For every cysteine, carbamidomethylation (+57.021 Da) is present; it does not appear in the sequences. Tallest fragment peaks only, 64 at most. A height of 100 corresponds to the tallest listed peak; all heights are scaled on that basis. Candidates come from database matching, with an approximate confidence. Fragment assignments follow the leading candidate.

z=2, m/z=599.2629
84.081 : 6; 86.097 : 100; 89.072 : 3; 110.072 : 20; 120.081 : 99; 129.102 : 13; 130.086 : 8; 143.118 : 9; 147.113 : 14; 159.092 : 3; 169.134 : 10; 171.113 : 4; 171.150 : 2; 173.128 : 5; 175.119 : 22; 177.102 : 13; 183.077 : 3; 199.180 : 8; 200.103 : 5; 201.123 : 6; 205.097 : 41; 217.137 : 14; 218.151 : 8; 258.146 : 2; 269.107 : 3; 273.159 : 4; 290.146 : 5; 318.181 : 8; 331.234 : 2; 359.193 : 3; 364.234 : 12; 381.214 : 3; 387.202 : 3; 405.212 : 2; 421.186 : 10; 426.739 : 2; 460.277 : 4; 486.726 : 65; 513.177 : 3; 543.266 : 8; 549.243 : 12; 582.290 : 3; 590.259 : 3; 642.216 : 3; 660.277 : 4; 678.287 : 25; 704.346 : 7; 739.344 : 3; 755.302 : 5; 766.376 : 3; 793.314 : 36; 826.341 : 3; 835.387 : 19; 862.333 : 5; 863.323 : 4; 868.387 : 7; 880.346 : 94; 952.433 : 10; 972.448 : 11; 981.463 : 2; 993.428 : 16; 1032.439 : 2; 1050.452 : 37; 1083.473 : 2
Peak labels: 175.119 is y1 +R, 290.146 is y2 +D, 421.186 is y3 +M, 549.243 is y4 +Q, 678.287 is y5 +E, 793.314 is y6 +D, 880.346 is y7 +S, 993.428 is y8 +L, 1050.452 is y9 +G, 205.097 is b2 +FG, 318.181 is b3 +L, 405.212 is b4 +S, 660.277 is y5-H2O, 862.333 is y7-H2O, 863.323 is y7-NH3, 1032.439 is y9-H2O, 387.202 is b4-H2O, 177.102 is a2, 590.259 is parent-H2O^2, 143.118 is internal GL-CO, 171.113 is internal GL, 173.128 is internal LS-CO, 201.123 is internal LS, 258.146 is internal GLS, 86.097 is immonium L/I, 120.081 is immonium F
Candidate: FGLSDEQMDR, probability 0.99
PTMs: none
Formula: C49H76N14O19S
Calculated mass: 1196.5132 Da
Bond coverage: 9 of 9
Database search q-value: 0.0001
Neutral mass: 1196.511 Da
Residues the ladder does not order: none
Probable co-eluting peptide: LLHMEDELAK (2+), giving 147.113 is y1, 218.151 is y2, 331.234 is y3, 364.234 is b3, 460.277 is y4, 704.346 is y6, 739.344 is b6, 835.387 is y7, 868.387 is b7, 972.448 is y8

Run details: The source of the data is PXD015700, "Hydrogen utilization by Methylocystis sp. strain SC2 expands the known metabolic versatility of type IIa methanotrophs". Source species: Methylocystis hydrogenophila. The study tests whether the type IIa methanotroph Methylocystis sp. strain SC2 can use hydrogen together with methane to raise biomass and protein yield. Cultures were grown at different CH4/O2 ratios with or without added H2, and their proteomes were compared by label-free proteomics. Cell pellets lysed by sonication in 2% sodium deoxycholate with TCEP at 95 °C, alkylated with iodoacetamide, digested with LysC and trypsin, SDC removed with TFA, C18 desalted; label-free LC-MS/MS on Q Exactive. Sample details: strain: SC2; material: cells. Enzyme: trypsin. The data come from Q Exactive.